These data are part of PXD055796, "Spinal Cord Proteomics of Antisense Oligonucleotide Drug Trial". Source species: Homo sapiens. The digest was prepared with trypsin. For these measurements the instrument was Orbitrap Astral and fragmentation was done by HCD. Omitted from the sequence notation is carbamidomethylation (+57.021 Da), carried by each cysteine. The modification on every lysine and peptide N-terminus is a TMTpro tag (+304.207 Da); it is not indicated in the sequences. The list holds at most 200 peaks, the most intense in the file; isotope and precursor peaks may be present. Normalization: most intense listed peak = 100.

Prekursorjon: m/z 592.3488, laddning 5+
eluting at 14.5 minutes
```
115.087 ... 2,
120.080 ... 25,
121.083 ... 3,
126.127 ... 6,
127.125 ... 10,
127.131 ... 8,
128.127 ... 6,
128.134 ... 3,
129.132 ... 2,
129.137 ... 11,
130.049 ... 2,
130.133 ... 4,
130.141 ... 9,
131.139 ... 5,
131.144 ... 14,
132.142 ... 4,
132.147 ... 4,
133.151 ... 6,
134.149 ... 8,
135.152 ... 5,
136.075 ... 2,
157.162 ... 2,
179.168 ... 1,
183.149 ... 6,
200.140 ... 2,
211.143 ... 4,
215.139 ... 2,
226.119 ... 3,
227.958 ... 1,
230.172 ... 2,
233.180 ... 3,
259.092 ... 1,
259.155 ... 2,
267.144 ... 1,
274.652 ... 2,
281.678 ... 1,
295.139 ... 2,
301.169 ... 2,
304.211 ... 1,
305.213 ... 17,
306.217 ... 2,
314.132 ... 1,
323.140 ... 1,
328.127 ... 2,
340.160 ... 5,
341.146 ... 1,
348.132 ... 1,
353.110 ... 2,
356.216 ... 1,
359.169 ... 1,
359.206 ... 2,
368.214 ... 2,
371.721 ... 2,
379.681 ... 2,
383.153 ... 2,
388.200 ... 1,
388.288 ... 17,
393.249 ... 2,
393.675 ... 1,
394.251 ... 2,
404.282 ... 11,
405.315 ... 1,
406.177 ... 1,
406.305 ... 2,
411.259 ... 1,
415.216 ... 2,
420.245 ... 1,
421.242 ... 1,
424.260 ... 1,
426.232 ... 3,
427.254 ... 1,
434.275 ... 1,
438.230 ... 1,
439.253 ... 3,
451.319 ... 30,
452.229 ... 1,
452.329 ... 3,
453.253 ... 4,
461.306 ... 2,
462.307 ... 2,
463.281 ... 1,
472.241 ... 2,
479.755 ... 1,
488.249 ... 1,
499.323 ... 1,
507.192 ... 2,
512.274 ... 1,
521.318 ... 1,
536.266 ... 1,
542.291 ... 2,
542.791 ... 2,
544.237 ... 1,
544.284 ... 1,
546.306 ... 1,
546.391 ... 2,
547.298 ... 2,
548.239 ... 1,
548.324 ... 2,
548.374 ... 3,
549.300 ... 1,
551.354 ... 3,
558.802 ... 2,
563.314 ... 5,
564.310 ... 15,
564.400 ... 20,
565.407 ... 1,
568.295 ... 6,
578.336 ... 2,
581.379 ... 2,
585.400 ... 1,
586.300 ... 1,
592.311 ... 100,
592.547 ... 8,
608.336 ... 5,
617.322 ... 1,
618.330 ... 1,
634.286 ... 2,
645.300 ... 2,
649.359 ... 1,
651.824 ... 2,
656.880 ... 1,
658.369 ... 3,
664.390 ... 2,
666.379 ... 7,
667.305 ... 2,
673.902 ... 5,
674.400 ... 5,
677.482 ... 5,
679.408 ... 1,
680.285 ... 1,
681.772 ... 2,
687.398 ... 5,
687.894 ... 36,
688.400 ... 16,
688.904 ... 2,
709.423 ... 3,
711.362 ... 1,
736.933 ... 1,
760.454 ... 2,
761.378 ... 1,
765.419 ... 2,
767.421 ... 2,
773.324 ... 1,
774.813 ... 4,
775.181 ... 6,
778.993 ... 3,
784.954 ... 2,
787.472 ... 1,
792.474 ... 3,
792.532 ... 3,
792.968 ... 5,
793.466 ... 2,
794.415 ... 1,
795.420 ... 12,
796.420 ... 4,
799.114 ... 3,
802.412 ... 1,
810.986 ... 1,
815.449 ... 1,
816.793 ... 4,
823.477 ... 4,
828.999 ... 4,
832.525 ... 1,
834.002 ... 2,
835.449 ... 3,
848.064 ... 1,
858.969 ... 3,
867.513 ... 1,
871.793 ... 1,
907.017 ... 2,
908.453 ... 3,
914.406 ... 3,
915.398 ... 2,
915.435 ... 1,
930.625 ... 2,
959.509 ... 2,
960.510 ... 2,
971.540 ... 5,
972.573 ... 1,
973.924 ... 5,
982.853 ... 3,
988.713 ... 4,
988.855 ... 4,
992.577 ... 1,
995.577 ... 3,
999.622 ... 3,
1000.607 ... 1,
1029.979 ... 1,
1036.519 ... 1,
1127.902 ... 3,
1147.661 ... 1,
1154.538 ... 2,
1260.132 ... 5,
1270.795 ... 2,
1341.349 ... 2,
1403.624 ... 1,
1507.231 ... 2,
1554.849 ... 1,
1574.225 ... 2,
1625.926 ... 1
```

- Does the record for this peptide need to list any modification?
  None.

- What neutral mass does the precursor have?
  Using (m/z − 1.00728) × 5, the mass is 2956.708 Da.

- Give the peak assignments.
  451.319 -> y1 +K, 564.400 -> y2 +I, 677.482 -> y3 +L, 687.398 -> y9^2, 792.474 -> y11^2 +PL, 404.282 -> b1 +V, 551.354 -> b2 +F, 666.379 -> b3 +D, 795.420 -> b4 +E, 687.894 -> b6^2 +FK, 792.968 -> b8^2 +PL, 907.017 -> b10^2 +VE, 971.540 -> b11^2 +E, 546.391 -> y2-H2O, 999.622 -> y6-NH3, 834.002 -> b9-NH3^2, 767.421 -> a4, 340.160 -> internal-PQN, 439.253 -> internal-PLVE, 568.295 -> internal-PLVEE, 709.423 -> internal-EFK, 120.080 -> imm. F, 305.213 -> cleaved tag, 126.127 -> tag reporter, 127.125 -> tag reporter, 127.131 -> tag reporter, 128.127 -> tag reporter, 128.134 -> tag reporter, 129.132 -> tag reporter, 129.137 -> tag reporter, 130.133 -> tag reporter, 130.141 -> tag reporter, 131.139 -> tag reporter, 131.144 -> tag reporter, 132.142 -> tag reporter, 132.147 -> tag reporter, 133.151 -> tag reporter, 134.149 -> tag reporter, 135.152 -> tag reporter, 121.083 -> imm. F isotope, 306.217 -> cleaved tag isotope, 565.407 -> y2 isotope, 688.400 -> b6^2 isotope, 688.904 -> b6^2 2nd isotope, 793.466 -> b8^2 isotope, 796.420 -> b4 isotope

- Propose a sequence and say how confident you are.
  VFDEFKPLVEEPQNLIK - 99%

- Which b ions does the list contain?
  b1, b2, b3, b4, b6, b8, b10 and b11.

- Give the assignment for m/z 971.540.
  m/z 971.540, ion b11^2, the first 11 residues (VFDEFKPLVEE), charge 2+.